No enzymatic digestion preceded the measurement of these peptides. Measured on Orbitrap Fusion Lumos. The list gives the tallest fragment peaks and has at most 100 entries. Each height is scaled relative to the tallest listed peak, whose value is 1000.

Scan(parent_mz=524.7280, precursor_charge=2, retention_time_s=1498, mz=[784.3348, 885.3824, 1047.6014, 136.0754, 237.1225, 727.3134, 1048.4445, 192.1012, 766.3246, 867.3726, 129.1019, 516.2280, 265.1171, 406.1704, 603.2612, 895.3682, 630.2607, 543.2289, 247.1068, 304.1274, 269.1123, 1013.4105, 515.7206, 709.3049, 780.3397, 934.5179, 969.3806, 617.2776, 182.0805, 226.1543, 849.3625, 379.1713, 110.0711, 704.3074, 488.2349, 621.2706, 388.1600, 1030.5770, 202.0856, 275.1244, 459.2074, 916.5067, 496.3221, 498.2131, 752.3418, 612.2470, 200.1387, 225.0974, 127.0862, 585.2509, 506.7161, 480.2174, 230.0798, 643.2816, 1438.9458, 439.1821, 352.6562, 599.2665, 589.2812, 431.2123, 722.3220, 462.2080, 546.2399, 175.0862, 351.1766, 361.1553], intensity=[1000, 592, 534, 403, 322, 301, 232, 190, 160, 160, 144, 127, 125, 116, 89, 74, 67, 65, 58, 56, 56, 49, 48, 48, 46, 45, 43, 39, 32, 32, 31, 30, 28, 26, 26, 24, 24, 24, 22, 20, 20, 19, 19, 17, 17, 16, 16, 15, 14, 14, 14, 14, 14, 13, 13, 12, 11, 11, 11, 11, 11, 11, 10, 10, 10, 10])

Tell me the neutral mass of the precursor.
1047.441 Da [(m/z − 1.00728) × 2].

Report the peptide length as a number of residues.
9 amino acid residues.

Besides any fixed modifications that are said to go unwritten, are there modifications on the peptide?
No, there is none to report.

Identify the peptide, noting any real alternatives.
YTGPSHHSY
Confidence: firm

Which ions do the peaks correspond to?
immonium H at 110.0711, immonium Y at 136.0754, y1 at 182.0805, int SH at 225.0974, a2 at 237.1225, b2-H2O at 247.1068, b2 at 265.1171, y2 at 269.1123, int HH at 275.1244, b3-H2O at 304.1274, int GPSH at 379.1713, y3-H2O at 388.1600, y3 at 406.1704, int PSHH at 459.2074, precursor-H2O++ at 515.7206, y4 at 543.2289, int PSHHS at 546.2399, y5-H2O at 612.2470, y5 at 630.2607, b6 at 643.2816, y6-H2O at 709.3049, y6 at 727.3134, a7 at 752.3418, y7-H2O at 766.3246, b7 at 780.3397, y7 at 784.3348, b8-H2O at 849.3625, b8 at 867.3726, y8 at 885.3824, precursor at 1048.4445

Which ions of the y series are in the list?
y1, y2, y3, y4, y5, y6, y7 and y8.